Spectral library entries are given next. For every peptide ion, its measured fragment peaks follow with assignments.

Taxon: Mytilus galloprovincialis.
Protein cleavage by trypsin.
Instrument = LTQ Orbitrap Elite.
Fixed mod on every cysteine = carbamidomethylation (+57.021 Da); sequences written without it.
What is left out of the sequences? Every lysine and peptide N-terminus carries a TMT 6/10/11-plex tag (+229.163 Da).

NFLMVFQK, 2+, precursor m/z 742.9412
110.072; 5.5
120.081; 7.2 (imm(F))
136.077; 1.1
159.093; 1.7
165.103; 1.2
173.151; 3.2
175.120; 2.0
176.161; 1.6
186.154; 5.8
188.161; 3.5
203.123; 1.5
229.168; 1.2
230.172; 48.6 (tag ion)
231.118; 2.0
233.166; 2.1
234.125; 1.2
235.119; 1.3
245.133; 1.3
248.182; 9.5
251.249; 38.8
253.256; 100.0
257.257; 42.6
258.147; 1.2
259.264; 33.3
259.276; 12.8
261.161; 2.7
261.270; 46.0
262.121; 1.4
265.120; 1.1
273.214; 2.1
316.220; 8.5 (a_1)
330.271; 1.1
333.156; 1.1
344.215; 25.2 (b_1)
345.199; 1.6
349.307; 2.0
365.003; 1.4
365.240; 1.4
373.176; 1.3
375.204; 2.4 (int VFQ)
376.278; 10.4 (y_1)
379.183; 1.7
444.267; 1.9
463.289; 14.4 (a_2)
487.309; 1.8 (y_2-17)
491.285; 21.0 (b_2)
497.282; 1.6
504.337; 7.9 (y_2)
559.346; 2.0
576.373; 4.2 (a_3)
587.339; 1.4 (b_3-17)
604.369; 30.5 (b_3)
619.920; 1.0
650.403; 1.9
651.407; 11.3 (y_3)
665.373; 1.7
673.321; 2.7
707.416; 3.5 (a_4)
718.381; 2.2 (b_4-17)
735.408; 25.6 (b_4)
750.475; 7.2 (y_4)
806.480; 2.3 (a_5)
818.449; 1.2
834.477; 10.3 (b_5)
865.194; 1.0
881.514; 5.4 (y_5)
936.885; 1.1
981.533; 2.1
994.589; 1.9
1042.814; 1.1
1127.142; 1.4
1218.463; 1.5
1247.247; 1.5
1329.737; 2.9
1387.715; 1.3
1416.988; 1.4
1426.094; 1.3
1432.937; 1.2
1486.492; 1.7
Estimated probability: 0.99

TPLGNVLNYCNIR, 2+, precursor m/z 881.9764
133.043; 5.1 (imm(C(cam)))
136.075; 13.1 (imm(Y))
158.092; 3.9 (y_1-17)
172.071; 5.5
173.149; 17.6
175.119; 30.9 (y_1)
179.457; 2.8
181.097; 2.7
183.112; 3.2
183.149; 16.6
186.153; 12.7
188.159; 5.0
204.133; 3.4
211.144; 10.4
228.133; 6.3
229.166; 4.5
230.170; 100.0 (tag ion)
241.942; 2.7
247.893; 2.7
250.118; 4.0
251.247; 48.5
253.253; 50.4
255.248; 65.2
255.260; 45.6
257.255; 22.2
259.261; 19.1
259.274; 24.8
268.165; 6.6 (int PLG)
271.139; 7.0 (int GNV)
271.175; 4.3 (y_2-17)
275.081; 6.0
278.112; 4.8
285.156; 2.7 (int LGN)
287.191; 24.5
288.203; 3.8 (y_2)
301.187; 4.5
303.223; 47.7 (a_1)
303.811; 3.1
331.217; 39.2 (b_1)
337.186; 4.8
339.204; 3.1
340.094; 2.7
349.304; 4.0
382.208; 14.8 (int PLGN)
384.224; 2.6 (int LGNV)
384.245; 4.9
402.244; 5.7 (y_3)
438.142; 3.4 (int NYC)
450.274; 3.2
453.282; 5.7
464.252; 2.8
481.274; 9.8 (int PLGNV)
487.937; 2.6
513.359; 3.7 (a_3)
541.354; 2.9 (b_3)
546.213; 2.9
562.274; 2.9 (y_4)
589.463; 2.7
594.360; 4.7 (int PLGNVL)
595.184; 3.7
598.373; 6.9 (b_4)
598.613; 3.0
600.397; 2.8
602.496; 4.0
651.910; 3.1
684.425; 3.9 (a_5)
708.406; 3.4
712.419; 22.7 (b_5)
725.336; 4.7 (y_5)
769.429; 7.4
783.488; 6.8 (a_6)
811.487; 12.9 (b_6)
823.354; 3.4
825.856; 3.2
839.376; 6.7 (y_6)
911.408; 3.5
924.568; 6.7 (b_7)
952.461; 14.9 (y_7)
1025.585; 3.5
1044.460; 3.6
1050.547; 4.5
1081.299; 4.0
1105.458; 3.6
1141.525; 4.0
1143.319; 3.9
1192.249; 4.0
1222.598; 19.7 (y_10)
1335.664; 8.7 (y_11)
1384.468; 4.3
1412.042; 5.5
1418.761; 3.9
1432.736; 46.6 (y_12)
1489.727; 4.7
1564.792; 4.2
1605.812; 5.7
1606.794; 6.4
1607.810; 7.9
1608.828; 15.1
1609.809; 6.6
1718.903; 5.1
Estimated probability: 0.99

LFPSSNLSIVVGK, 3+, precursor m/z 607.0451
110.071; 18.3
186.154; 12.1
188.161; 12.8
230.172; 50.4 (tag ion)
248.183; 14.8
251.249; 55.4
253.256; 61.2
255.250; 70.1
255.263; 53.4
257.257; 31.2
259.264; 32.7
259.277; 20.4
261.270; 32.7
343.257; 18.7 (b_1)
433.300; 95.1 (y_2)
490.326; 100.0 (b_2)
532.368; 82.1 (y_3)
631.438; 39.2 (y_4)
656.399; 20.8 (b_4-18)
674.411; 22.3 (b_4)
761.444; 26.3 (b_5)
875.485; 67.4 (b_6)
1057.591; 49.4 (b_8-18)
Estimated probability: 0.99

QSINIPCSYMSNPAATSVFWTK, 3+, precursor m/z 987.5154
110.072; 7.6
136.076; 10.8 (imm(Y))
141.103; 6.6 (int PA-28)
159.093; 4.5 (imm(W))
167.083; 3.1
169.098; 12.1 (int PA)
175.088; 2.1
175.120; 3.5
188.161; 3.2
221.094; 3.6
230.097; 6.9 (int PC-28)
230.172; 27.3 (tag ion)
236.105; 5.8
240.136; 7.4 (int PAA)
248.182; 6.5
251.249; 24.6
253.255; 27.5
254.114; 6.5
255.250; 24.7
257.257; 21.3
258.093; 9.1 (int PC)
259.263; 15.4
259.276; 12.1
261.270; 16.2
266.116; 2.9
306.163; 2.8
317.130; 2.6
323.174; 3.1
327.114; 6.8 (int PCS-18)
341.184; 4.2 (int PAAT)
345.125; 8.7 (int PCS)
358.231; 9.1 (b_1)
376.278; 13.8 (y_1)
410.207; 2.9
417.269; 2.4 (a_2)
434.142; 2.4
445.213; 4.7
446.269; 2.8 (y_5-18^2)
459.315; 3.3 (y_2-18)
477.326; 24.5 (y_2)
480.195; 3.0
528.339; 2.2
530.353; 3.1 (a_3)
542.213; 2.9
548.930; 2.7
549.720; 2.4
558.348; 18.8 (b_3)
559.477; 2.2
604.883; 3.0
618.380; 2.4
622.501; 2.3
634.234; 2.3
644.396; 9.0 (a_4)
654.674; 2.7
659.718; 2.7
663.407; 19.2 (y_3)
668.897; 2.2
671.384; 2.2
672.392; 100.0 (b_4)
699.469; 2.1
714.809; 2.6
716.402; 2.6
736.769; 2.3
747.593; 2.5
757.479; 24.4 (a_5)
785.476; 83.8 (b_5)
810.476; 26.8 (y_4)
885.074; 2.2
908.996; 2.3
909.077; 2.3
909.536; 4.1 (y_5)
997.577; 4.2
1014.563; 2.7 (a_7)
1030.329; 2.5
1042.562; 4.1 (b_7)
1044.355; 2.4
1046.398; 2.9
1079.607; 2.6 (y_7-18)
1112.571; 5.7 (b_8-17)
1123.351; 3.2
1129.589; 4.5 (b_8)
1136.865; 2.5
1156.485; 2.5
1176.863; 2.3
1251.960; 2.9
1292.647; 3.6 (b_9)
1293.662; 4.8
1297.475; 2.9
1336.742; 3.0 (y_10)
1341.907; 2.9
1405.936; 3.2
1433.058; 3.1
1489.260; 3.5
1512.087; 3.1
1557.140; 2.7
1565.943; 4.0
1650.560; 3.3
1790.867; 3.3
1946.346; 4.3
1975.239; 4.1
Estimated probability: 0.99

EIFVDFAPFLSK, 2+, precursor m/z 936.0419
100.136; 4.5
102.144; 5.6
102.541; 3.6
104.513; 4.0
115.984; 3.9
118.034; 4.1
120.081; 13.2 (imm(F))
122.163; 3.6
131.300; 3.9
133.425; 4.6
134.196; 4.0
142.121; 4.5
153.384; 3.9
177.020; 4.5
178.281; 4.2
180.695; 4.0
189.786; 4.6
190.020; 5.0
194.763; 5.5
196.868; 5.5
202.715; 4.7
221.696; 4.9
229.281; 5.0
230.170; 57.6 (tag ion)
251.248; 38.6
253.242; 26.9
253.254; 100.0
257.255; 55.3
259.262; 43.5
259.275; 21.6
261.269; 40.7
284.929; 5.0
310.644; 4.9
331.218; 22.8 (a_1)
331.853; 4.9
354.168; 5.1
359.213; 44.0 (b_1)
362.170; 8.1 (int FVD)
376.275; 15.2 (y_1)
444.301; 12.2 (a_2)
463.308; 13.5 (y_2)
465.520; 7.7
472.296; 23.8 (b_2)
527.182; 6.7
533.970; 6.2
538.576; 7.1
549.785; 6.8
563.498; 5.6
574.333; 4.9
576.391; 10.7 (y_3)
591.368; 5.8 (a_3)
619.367; 33.6 (b_3)
681.448; 6.0
689.859; 9.6
692.567; 6.3
718.431; 18.9 (b_4)
725.148; 5.9
749.849; 6.3
759.555; 6.2
820.510; 13.7 (y_5)
833.460; 39.6 (b_5)
855.181; 6.5
941.349; 9.0
980.527; 7.3 (b_6)
1015.142; 8.1
1048.070; 7.1
1051.093; 6.9
1051.561; 9.2 (b_7)
1075.364; 7.7
1166.486; 8.4
1171.741; 8.9
1272.731; 8.6
1305.668; 9.3
1403.387; 9.4
1452.940; 9.4
1510.186; 8.3
1553.042; 9.0
1681.446; 9.8
Estimated probability: 0.99